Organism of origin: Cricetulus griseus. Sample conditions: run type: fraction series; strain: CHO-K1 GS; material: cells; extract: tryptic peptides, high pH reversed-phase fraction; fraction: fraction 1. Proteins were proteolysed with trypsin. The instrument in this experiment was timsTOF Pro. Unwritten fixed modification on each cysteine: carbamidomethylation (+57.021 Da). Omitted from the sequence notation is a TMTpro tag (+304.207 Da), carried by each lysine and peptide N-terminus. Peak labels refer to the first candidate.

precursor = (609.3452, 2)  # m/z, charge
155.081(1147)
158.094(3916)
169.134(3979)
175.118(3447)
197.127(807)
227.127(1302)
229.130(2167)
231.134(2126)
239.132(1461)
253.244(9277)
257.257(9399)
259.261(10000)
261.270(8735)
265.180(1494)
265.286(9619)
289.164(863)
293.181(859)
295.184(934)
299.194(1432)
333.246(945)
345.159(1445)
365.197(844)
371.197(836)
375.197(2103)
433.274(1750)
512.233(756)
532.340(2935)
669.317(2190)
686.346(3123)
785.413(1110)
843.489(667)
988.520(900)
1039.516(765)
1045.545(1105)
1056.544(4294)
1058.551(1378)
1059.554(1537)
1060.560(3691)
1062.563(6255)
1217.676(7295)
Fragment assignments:
1217.676  parent
158.094  y(1)-NH3
175.118  y(1)
686.346  y(6)
532.340  b(2)
669.317  y(6)-NH3
229.130  y(2)-NH3
375.197  y(3)
433.274  b(1)
785.413  y(7)
843.489  b(5)
Leading candidate: QVPVDEAR
Confidence: 0.99
Modifications: only the fixed ones
Molecular formula: C46[13C]7H89N13[15N]2O17
Mass error: +1.8 ppm